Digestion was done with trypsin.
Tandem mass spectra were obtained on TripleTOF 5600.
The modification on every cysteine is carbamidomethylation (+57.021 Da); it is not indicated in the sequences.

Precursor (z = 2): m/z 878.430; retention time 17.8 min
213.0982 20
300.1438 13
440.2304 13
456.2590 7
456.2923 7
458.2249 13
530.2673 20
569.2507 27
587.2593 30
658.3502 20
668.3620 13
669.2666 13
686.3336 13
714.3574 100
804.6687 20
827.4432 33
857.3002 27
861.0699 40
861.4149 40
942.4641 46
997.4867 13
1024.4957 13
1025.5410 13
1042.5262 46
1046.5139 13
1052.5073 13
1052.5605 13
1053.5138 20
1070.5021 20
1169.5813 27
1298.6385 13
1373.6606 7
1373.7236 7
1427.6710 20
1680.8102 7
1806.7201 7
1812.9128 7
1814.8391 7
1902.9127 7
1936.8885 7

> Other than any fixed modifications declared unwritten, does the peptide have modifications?
No modification to report.

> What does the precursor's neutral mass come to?
By the relation M = (m/z − 1.00728) × 2, M is 1754.845 Da.

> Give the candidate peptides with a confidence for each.
- SLQEEVQDLPSFGIGH (99%)

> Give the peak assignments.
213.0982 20 y2
300.1438 13 unknown
440.2304 13 unknown
456.2590 7 unknown
456.2923 7 unknown
458.2249 13 b4
530.2673 20 y5
569.2507 27 b5-H2O
587.2593 30 b5
658.3502 20 unknown
668.3620 13 unknown
669.2666 13 unknown
686.3336 13 b6
714.3574 100 y7
804.6687 20 unknown
827.4432 33 y8
857.3002 27 unknown
861.0699 40 unknown
861.4149 40 unknown
942.4641 46 y9
997.4867 13 unknown
1024.4957 13 b9-H2O
1025.5410 13 unknown
1042.5262 46 b9
1046.5139 13 unknown
1052.5073 13 y10-H2O
1052.5605 13 unknown
1053.5138 20 y10-NH3
1070.5021 20 y10
1169.5813 27 y11
1298.6385 13 y12
1373.6606 7 b12
1373.7236 7 unknown
1427.6710 20 y13
1680.8102 7 unknown
1806.7201 7 unknown
1812.9128 7 unknown
1814.8391 7 unknown
1902.9127 7 unknown
1936.8885 7 unknown